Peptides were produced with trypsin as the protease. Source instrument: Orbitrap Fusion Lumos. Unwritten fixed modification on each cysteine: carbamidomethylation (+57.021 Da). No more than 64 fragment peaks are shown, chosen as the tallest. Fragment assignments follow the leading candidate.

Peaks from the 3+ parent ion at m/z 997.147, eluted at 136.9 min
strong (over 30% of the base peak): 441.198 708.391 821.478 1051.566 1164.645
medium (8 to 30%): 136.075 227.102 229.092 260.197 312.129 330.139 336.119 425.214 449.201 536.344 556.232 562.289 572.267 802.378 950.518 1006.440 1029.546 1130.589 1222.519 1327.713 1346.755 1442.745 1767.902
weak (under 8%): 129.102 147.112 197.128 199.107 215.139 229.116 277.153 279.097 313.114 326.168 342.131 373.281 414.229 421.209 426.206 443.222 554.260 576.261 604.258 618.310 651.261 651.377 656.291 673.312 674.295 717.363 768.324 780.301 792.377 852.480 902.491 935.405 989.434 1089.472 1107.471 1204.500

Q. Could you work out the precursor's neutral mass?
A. 2988.419 Da, from (m/z − 1.00728) × 3.

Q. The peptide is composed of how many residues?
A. It contains 26 residues.

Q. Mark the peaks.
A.
m/z 147.11: y1 +K
m/z 260.20: y2 +L
m/z 373.28: y3 +L
m/z 536.34: y4 +Y
m/z 651.38: y5 +D
m/z 708.39: y6 +G
m/z 821.48: y7 +I
m/z 950.52: y8 +E
m/z 1051.57: y9 +T
m/z 1164.65: y10 +I
m/z 1327.71: y11 +Y
m/z 1442.75: y12 +D
m/z 1767.90: y15 +PEV
m/z 229.09: b2 +NN
m/z 330.14: b3 +T
m/z 443.22: b4 +L
m/z 572.27: b5 +E
m/z 673.31: b6 +T
m/z 935.41: b8 +FD
m/z 1006.44: b9 +A
m/z 1222.52: b11 +TD
m/z 129.10: y1-H2O
m/z 312.13: b3-H2O
m/z 313.11: b3-NH3
m/z 425.21: b4-H2O
m/z 554.26: b5-H2O
m/z 656.29: b6-NH3
m/z 802.38: b7-H2O
m/z 1089.47: b10-H2O
m/z 1204.50: b11-H2O
m/z 197.13: int TL-H2O
m/z 199.11: int PE-CO
m/z 215.14: int TL
m/z 227.10: int PE
m/z 229.12: int EV
m/z 277.15: int YI
m/z 279.10: int DY
m/z 326.17: int PEV
m/z 336.12: int GDY
m/z 342.13: int DPE
m/z 441.20: int DPEV
m/z 449.20: int IGDY
m/z 604.26: int PEVDY
m/z 136.08: immonium Y

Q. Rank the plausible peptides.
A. NNTLETFDATDPEVDYITEIGDYLLK [near certain, 99%]

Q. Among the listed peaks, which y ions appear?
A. y1, y2, y3, y4, y5, y6, y7, y8, y9, y10, y11, y12 and y15.

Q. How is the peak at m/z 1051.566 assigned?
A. It is y9 at m/z 1051.566: the last 9 residues (TEIGDYLLK), charge 1+.